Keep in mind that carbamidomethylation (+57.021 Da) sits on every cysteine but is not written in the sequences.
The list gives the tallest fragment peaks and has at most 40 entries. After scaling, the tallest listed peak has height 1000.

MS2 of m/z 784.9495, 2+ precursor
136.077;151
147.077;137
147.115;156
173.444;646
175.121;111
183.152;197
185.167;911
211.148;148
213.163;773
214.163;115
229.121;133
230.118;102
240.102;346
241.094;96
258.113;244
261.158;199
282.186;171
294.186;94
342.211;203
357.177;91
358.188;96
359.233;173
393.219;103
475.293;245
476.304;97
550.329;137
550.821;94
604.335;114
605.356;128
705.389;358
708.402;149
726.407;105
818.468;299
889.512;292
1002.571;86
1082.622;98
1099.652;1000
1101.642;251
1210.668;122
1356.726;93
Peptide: IVEQPLALTETLNK (very high)
Calculated mass: 1567.8821 Da | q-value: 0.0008 | Protein's organism: Fusobacterium nucleatum | Measured neutral mass: 1567.884 Da
Peaks accounted for:
136.077;151 = unknown
147.077;137 = unknown
147.115;156 = y1
173.444;646 = unknown
175.121;111 = unknown
183.152;197 = int PL-CO
185.167;911 = a2
211.148;148 = int PL
213.163;773 = b2
214.163;115 = unknown
229.121;133 = int VE
230.118;102 = int EQ-CO
240.102;346 = int EQ-H2O
241.094;96 = unknown
258.113;244 = int EQ
261.158;199 = y2
282.186;171 = int PLA
294.186;94 = unknown
342.211;203 = b3
357.177;91 = unknown
358.188;96 = unknown
359.233;173 = unknown
393.219;103 = unknown
475.293;245 = y4
476.304;97 = unknown
550.329;137 = y10^2+
550.821;94 = unknown
604.335;114 = y5
605.356;128 = y11-H2O^2+
705.389;358 = y6
708.402;149 = unknown
726.407;105 = unknown
818.468;299 = y7
889.512;292 = y8
1002.571;86 = unknown
1082.622;98 = y10-NH3
1099.652;1000 = y10
1101.642;251 = unknown
1210.668;122 = y11-NH3
1356.726;93 = unknown

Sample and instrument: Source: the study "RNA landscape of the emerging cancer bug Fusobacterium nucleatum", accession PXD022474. Sample source (organism): Fusobacterium nucleatum subsp. nucleatum ATCC 23726. Proteins alkylated, acetone precipitated and trypsin digested; peptides desalted and analysed by nano LC-MS/MS on an Orbitrap Fusion with PicoView ion source. Recorded for this sample: strain: ATCC 23726. Cleavage enzyme: trypsin. Data were collected with HCD fragmentation on Orbitrap Fusion.